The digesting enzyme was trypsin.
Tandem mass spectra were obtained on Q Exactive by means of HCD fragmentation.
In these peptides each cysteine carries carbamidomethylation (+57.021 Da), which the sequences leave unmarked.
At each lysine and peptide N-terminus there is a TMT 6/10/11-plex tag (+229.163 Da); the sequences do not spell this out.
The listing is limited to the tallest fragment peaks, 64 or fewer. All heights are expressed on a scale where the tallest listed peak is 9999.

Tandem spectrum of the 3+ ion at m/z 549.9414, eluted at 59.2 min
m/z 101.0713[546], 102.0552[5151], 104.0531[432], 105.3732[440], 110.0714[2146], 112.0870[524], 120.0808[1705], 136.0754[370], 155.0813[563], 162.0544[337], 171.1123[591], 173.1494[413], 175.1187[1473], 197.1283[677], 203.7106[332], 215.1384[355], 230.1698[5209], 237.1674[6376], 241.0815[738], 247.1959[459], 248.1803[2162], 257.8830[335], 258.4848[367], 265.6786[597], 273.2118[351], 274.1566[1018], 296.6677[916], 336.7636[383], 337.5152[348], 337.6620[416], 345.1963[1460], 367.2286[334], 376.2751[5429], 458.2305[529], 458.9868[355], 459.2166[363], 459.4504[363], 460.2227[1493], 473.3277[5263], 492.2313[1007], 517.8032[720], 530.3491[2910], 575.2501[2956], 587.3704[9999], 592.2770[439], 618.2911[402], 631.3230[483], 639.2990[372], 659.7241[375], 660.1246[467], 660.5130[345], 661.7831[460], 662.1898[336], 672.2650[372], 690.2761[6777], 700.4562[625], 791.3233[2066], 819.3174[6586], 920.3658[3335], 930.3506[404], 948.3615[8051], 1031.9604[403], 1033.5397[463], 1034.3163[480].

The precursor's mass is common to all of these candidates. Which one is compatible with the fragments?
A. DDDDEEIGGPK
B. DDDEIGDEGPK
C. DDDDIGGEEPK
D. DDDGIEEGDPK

Answer: A

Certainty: 0.99
Annotated peaks: {"Imm-E": 102.0552, "int GP": 155.0813, "int IG": 171.1123, "cleaved tag": 230.1698, "y2++": 237.1674, "y3++": 265.6786, "b1": 345.1963, "y1": 376.2751, "b2": 460.2227, "y2": 473.3277, "y3": 530.3491, "b3": 575.2501, "y4": 587.3704, "b4-H2O": 672.2650, "b4": 690.2761, "y5": 700.4562, "a5": 791.3233, "b5": 819.3174, "a6": 920.3658, "b6-H2O": 930.3506, "b6": 948.3615}